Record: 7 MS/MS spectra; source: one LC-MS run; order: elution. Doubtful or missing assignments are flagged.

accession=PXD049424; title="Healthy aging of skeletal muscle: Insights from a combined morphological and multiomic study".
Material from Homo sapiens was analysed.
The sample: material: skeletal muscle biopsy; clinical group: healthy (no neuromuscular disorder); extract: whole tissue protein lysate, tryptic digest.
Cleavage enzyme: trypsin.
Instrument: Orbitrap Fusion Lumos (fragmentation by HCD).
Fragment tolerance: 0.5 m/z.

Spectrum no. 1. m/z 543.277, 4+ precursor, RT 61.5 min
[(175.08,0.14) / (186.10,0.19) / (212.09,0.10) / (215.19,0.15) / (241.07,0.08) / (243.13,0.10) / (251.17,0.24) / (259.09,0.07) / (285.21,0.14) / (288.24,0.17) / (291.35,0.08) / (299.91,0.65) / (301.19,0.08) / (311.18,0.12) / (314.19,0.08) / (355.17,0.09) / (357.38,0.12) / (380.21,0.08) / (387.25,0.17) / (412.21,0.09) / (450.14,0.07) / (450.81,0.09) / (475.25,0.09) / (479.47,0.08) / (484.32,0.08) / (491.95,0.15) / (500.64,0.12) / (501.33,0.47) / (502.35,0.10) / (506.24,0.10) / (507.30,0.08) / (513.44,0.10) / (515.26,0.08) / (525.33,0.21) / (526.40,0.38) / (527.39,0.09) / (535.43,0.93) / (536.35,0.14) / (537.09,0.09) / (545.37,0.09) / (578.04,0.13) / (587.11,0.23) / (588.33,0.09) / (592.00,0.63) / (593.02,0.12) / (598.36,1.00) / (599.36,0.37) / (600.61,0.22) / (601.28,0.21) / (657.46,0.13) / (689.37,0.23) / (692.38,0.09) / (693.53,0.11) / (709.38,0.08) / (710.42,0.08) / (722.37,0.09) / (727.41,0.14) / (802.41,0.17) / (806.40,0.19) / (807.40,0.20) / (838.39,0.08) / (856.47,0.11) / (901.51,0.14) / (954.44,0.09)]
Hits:
  HYFHQWTSLLEEPNVIR selected as M+1 | 90%
Explained peaks: 175.08: y1 | 288.24: y2 | 387.25: y3 | 501.33: y4 | 251.17: y4++ | 598.36: y5 | 299.91: y5++ | 727.41: y6 | 856.47: y7 | 301.19: b2 | 450.14: b6++ | 657.46: b10++ | 484.32: y4-NH3 | 709.38: y6-H2O | 710.42: y6-NH3 | 838.39: y7-H2O | 535.43: b8-H2O++ | 592.00: b9-H2O++ | 502.35: y4 isotope | 599.36: y5 isotope

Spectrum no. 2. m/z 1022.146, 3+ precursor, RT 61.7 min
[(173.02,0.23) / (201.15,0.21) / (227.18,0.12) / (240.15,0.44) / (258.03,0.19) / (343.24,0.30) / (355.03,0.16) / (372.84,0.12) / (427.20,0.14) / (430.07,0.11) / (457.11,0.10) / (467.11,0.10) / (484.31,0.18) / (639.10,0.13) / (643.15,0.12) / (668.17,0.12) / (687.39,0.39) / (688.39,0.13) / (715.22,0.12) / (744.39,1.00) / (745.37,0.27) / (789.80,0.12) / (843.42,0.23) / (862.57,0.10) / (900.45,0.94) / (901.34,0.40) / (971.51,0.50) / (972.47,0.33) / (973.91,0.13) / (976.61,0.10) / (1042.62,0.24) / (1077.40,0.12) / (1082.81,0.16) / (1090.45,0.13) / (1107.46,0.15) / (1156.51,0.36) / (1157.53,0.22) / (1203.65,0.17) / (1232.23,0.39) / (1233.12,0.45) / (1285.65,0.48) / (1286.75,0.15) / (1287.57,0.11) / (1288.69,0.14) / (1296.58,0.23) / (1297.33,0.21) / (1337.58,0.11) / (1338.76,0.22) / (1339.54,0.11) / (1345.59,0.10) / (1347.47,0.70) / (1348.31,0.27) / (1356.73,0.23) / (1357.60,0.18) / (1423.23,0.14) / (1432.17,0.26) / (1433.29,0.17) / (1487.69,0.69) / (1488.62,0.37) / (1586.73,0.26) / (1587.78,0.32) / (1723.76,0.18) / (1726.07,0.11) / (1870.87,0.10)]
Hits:
  VTGLTEGNEYEFHVMAENAAGVGPASGISR selected as M+1 | 35%
  VTGLTEGN(deam)EYEFHVMAENAAGVGPASGISR | 25%
  VTGLTEGNEYEFHVMAEN(deam)AAGVGPASGISR | 5%
Explained peaks, assuming the first: 687.39: y7 | 744.39: y8 | 372.84: y8++ | 843.42: y9 | 900.45: y10 | 971.51: y11 | 1042.62: y12 | 1156.51: y13 | 1285.65: y14 | 1356.73: y15 | 1487.69: y16 | 1586.73: y17 | 1723.76: y18 | 862.57: y18++ | 1870.87: y19 | 1203.65: y23++ | 1232.23: y24++ | 1296.58: y25++ | 1347.47: y26++ | 1432.17: y28++ | 201.15: b2 | 258.03: b3 | 1082.81: b20++ | 1345.59: b27++ | 1423.23: y28-H2O++ | 240.15: b3-H2O | 173.02: a2 | 343.24: a4 | 688.39: y7 isotope | 745.37: y8 isotope | 972.47: y11 isotope | 1157.53: y13 isotope | 1286.75: y14 isotope | 1357.60: y15 isotope | 1488.62: y16 isotope | 1587.78: y17 isotope

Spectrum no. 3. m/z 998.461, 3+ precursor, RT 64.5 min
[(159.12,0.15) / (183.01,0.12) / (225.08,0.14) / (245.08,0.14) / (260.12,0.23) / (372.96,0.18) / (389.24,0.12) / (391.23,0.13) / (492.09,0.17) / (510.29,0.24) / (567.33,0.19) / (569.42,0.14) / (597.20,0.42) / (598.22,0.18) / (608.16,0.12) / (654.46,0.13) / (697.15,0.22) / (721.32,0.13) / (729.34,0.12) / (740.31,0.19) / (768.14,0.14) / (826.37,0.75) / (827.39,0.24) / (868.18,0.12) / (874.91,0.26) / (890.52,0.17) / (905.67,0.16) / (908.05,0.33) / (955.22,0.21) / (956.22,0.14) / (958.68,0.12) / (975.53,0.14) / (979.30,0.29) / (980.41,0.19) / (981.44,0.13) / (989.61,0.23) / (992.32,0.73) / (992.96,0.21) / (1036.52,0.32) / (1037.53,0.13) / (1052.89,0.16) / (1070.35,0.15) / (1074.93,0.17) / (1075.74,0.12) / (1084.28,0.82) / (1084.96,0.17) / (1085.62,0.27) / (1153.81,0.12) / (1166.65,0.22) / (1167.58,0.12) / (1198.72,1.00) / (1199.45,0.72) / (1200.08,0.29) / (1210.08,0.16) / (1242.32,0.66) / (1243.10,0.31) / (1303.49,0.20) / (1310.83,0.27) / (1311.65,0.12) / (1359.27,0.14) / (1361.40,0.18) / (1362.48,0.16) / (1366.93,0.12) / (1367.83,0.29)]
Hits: no reliable match

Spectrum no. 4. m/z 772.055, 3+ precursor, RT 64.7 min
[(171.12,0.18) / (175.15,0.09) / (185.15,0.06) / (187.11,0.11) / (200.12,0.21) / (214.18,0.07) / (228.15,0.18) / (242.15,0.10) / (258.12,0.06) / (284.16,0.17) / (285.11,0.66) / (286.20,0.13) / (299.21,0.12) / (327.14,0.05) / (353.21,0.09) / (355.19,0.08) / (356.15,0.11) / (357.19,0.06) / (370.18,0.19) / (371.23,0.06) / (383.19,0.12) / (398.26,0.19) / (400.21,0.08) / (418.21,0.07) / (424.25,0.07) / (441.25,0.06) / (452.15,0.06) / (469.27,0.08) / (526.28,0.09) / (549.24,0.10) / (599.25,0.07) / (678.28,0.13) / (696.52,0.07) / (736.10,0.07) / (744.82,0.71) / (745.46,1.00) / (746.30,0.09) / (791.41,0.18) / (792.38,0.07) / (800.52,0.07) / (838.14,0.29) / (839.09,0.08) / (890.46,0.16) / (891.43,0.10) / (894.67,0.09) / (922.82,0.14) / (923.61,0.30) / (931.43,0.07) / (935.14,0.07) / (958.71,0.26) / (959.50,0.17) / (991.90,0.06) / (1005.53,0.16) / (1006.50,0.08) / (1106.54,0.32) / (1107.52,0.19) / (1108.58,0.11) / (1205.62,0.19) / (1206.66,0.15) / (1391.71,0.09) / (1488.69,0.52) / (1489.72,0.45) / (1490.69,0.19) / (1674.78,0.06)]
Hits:
  AVNIAGIGEPGEVTDVIEMKDR selected as M+1 | 45%
  AVN(deam)IAGIGEPGEVTDVIEMKDR | 5%
Either deamidation, or the instrument picked a heavier isotope.
Explained peaks, assuming the first: 175.15: y1 | 418.21: y3 | 549.24: y4 | 678.28: y5 | 791.41: y6 | 890.46: y7 | 1005.53: y8 | 1106.54: y9 | 1205.62: y10 | 1391.71: y12 | 1488.69: y13 | 744.82: y13++ | 1674.78: y15 | 838.14: y15++ | 894.67: y16++ | 922.82: y17++ | 958.71: y18++ | 171.12: b2 | 285.11: b3 | 398.26: b4 | 469.27: b5 | 526.28: b6 | 400.21: y3-H2O | 736.10: y13-H2O++ | 800.52: y14-H2O++ | 452.15: b5-NH3 | 441.25: a5 | 792.38: y6 isotope | 891.43: y7 isotope | 1006.50: y8 isotope | 1107.52: y9 isotope | 1206.66: y10 isotope | 1489.72: y13 isotope

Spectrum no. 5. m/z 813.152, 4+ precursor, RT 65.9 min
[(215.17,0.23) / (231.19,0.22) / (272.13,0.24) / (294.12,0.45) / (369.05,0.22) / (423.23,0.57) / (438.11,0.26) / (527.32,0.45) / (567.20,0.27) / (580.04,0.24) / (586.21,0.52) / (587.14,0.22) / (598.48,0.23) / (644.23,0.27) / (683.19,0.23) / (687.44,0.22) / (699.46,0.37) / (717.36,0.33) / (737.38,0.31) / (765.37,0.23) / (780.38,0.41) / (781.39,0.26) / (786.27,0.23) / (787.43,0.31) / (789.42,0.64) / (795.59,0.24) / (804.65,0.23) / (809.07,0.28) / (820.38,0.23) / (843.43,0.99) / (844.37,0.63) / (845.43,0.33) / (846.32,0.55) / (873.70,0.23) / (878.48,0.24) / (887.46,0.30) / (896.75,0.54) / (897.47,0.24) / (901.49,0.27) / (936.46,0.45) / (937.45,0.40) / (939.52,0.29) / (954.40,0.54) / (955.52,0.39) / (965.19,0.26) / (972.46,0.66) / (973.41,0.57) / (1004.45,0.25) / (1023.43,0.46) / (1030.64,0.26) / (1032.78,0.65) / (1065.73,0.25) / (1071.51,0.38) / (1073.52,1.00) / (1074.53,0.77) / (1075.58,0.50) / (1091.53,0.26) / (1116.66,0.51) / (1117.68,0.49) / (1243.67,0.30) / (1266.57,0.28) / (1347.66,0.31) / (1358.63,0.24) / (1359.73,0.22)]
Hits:
  NWHEVN(deam)SSPSKPTILTVDGLTEGSLYEFK | 60%
  NWHEVNSSPSKPTILTVDGLTEGSLYEFK selected as M+1 | 5%
Either deamidation, or the instrument picked a heavier isotope.
Explained peaks, assuming the first: 294.12: y2 | 423.23: y3 | 586.21: y4 | 699.46: y5 | 786.27: y6 | 843.43: y7 | 972.46: y8 | 1073.52: y9 | 1243.67: y11 | 1358.63: y12 | 780.38: y14++ | 438.11: b3 | 567.20: b4 | 846.32: b15++ | 896.75: b16++ | 598.48: b16+++ | 1004.45: b18++ | 1032.78: b19++ | 587.14: y4 isotope | 844.37: y7 isotope | 1074.53: y9 isotope | 1359.73: y12 isotope

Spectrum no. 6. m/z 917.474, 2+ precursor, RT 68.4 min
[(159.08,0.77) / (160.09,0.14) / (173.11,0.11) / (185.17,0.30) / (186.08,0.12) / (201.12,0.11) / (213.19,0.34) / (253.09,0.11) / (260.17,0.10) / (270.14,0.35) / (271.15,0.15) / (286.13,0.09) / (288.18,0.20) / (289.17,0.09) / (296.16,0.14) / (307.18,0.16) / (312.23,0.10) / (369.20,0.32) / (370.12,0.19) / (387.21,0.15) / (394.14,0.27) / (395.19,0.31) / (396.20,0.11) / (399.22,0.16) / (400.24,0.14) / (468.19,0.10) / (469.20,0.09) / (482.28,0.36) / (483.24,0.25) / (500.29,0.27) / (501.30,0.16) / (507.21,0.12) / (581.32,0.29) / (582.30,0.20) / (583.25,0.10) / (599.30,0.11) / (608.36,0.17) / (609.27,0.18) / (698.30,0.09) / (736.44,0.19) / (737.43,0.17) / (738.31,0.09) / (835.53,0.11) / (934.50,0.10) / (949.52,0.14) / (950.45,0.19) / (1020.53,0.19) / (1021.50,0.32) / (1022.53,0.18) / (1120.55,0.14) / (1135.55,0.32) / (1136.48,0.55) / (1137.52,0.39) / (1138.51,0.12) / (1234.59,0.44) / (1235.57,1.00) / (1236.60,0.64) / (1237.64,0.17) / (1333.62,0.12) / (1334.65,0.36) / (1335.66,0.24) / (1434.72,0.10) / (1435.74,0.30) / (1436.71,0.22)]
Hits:
  LVWTVVDAN(deam)VQTLSC(cam)K | 80%
  LVWTVVDANVQ(deam)TLSC(cam)K | 15%
Positional isomers that this scan does not fully resolve.
Explained peaks, assuming the first: 307.18: y2 | 394.14: y3 | 507.21: y4 | 608.36: y5 | 736.44: y6 | 835.53: y7 | 950.45: y8 | 1021.50: y9 | 1136.48: y10 | 1235.57: y11 | 1334.65: y12 | 1435.74: y13 | 213.19: b2 | 399.22: b3 | 500.29: b4 | 599.30: b5 | 698.30: b6 | 482.28: b4-H2O | 581.32: b5-H2O | 185.17: a2 | 159.08: Imm-W | 1022.53: y9 isotope | 1137.52: y10 isotope | 1236.60: y11 isotope | 1335.66: y12 isotope | 1436.71: y13 isotope

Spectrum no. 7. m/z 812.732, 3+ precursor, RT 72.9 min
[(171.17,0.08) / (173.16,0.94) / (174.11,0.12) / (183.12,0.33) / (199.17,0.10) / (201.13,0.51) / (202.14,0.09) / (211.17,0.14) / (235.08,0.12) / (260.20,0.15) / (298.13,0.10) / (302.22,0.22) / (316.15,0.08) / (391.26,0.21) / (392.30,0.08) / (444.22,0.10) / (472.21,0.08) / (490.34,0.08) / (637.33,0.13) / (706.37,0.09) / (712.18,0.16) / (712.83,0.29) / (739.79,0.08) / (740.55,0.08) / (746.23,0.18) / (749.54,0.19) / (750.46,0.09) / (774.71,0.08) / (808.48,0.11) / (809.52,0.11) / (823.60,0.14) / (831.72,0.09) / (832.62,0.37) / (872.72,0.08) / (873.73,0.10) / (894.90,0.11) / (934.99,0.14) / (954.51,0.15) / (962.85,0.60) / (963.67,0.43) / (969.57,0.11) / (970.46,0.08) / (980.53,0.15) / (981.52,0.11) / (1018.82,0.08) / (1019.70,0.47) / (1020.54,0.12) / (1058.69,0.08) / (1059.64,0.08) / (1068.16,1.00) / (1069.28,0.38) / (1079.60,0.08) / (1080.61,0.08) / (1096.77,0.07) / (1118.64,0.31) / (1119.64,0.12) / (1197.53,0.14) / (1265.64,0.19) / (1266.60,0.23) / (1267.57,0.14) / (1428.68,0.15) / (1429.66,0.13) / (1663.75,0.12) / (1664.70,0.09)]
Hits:
  SITPLGGFPHYGEVN(deam)NDFVMLK | 40%
  SITPLGGFPHYGEVNN(deam)DFVMLK | 30%
Positional isomers that this scan does not fully resolve.
Explained peaks, assuming the first: 260.20: y2 | 391.26: y3 | 490.34: y4 | 637.33: y5 | 981.52: y8 | 1266.60: y11 | 1663.75: y14 | 832.62: y14++ | 962.85: y17++ | 1019.70: y18++ | 1068.16: y19++ | 1118.64: y20++ | 746.23: y20+++ | 201.13: b2 | 302.22: b3 | 472.21: y4-H2O | 823.60: y14-H2O++ | 183.12: b2-H2O | 173.16: a2 | 706.37: y12-H2O++ or y19-H2O+++ | 392.30: y3 isotope | 1267.57: y11 isotope | 1664.70: y14 isotope